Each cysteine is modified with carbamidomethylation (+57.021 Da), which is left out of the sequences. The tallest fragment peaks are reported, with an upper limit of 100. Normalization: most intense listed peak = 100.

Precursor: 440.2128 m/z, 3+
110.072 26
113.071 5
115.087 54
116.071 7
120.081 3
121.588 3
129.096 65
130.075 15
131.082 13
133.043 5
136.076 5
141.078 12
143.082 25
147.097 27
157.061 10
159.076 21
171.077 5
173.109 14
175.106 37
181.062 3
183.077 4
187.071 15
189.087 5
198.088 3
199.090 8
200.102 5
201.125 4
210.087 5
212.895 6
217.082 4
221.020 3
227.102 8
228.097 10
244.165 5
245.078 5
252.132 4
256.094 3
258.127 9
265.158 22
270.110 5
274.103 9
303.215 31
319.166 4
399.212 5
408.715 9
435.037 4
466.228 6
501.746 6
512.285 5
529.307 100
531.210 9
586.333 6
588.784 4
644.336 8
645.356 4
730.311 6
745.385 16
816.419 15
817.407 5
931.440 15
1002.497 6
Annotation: {"115.087": "a2", "131.082": "AS-CO internal", "143.082": "b2", "159.076": "AS internal", "187.071": "AD internal", "189.087": "TD-CO internal", "217.082": "TD internal", "227.102": "PE internal", "256.094": "SAD-H2O internal", "265.158": "y4(2+)", "274.103": "SAD internal", "303.215": "y2", "408.715": "y7(2+)", "466.228": "y8(2+)", "501.746": "y9(2+)", "512.285": "y4-NH3", "529.307": "y4", "588.784": "y11(2+)", "644.336": "y5", "745.385": "y6", "816.419": "y7", "931.440": "y8"}
Match: AASSADATDPEKR
P(correct): 0.99
Other possibilities: nothing close
Formula: C52H87N17O23; Calculated monoisotopic mass: 1317.6161 Da; Bonds covered: 8 of 12; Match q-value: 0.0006; Neutral mass: 1317.617 Da; Residues the ladder does not order: P10-E11, K12-R13

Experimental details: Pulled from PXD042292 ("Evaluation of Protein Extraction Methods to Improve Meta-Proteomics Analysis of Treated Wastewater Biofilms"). Proteolytic enzyme: trypsin. Spectrometer: Q Exactive HF.